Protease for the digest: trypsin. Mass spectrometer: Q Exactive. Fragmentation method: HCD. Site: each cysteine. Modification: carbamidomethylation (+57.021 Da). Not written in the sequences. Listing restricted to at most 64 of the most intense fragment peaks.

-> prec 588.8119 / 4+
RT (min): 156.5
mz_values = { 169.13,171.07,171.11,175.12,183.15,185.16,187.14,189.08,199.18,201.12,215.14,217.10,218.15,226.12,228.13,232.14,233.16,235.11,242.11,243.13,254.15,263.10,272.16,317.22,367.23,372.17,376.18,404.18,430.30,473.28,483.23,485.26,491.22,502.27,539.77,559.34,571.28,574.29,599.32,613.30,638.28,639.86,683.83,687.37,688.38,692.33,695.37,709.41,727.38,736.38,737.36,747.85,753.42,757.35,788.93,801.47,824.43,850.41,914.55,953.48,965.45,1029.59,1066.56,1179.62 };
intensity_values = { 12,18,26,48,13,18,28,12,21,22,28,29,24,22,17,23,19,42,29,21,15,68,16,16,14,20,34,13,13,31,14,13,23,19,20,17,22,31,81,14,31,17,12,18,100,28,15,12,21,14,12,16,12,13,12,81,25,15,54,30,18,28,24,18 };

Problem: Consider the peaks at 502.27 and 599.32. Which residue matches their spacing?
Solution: Observed 97.05, residue mass 97.05, matched to proline (P).

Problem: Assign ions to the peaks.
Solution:
ion	m/z
y5+	599.32
y1+	175.12
internal FLD	376.18
y12++	692.33
b2+	171.11
y9++	539.77
y4+	502.27
y8+	965.45
b3+	272.16
y13-H2O++	747.85
b3-H2O+	254.15
y7+	850.41
y8++	483.23
b4-H2O+	367.23
y10++	613.30
y6+	736.38
b8-H2O+	709.41
y12-NH3++	683.83

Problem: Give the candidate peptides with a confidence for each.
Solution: GLTIVGSVLEGTFLDNHPQAQR (prob. 99%)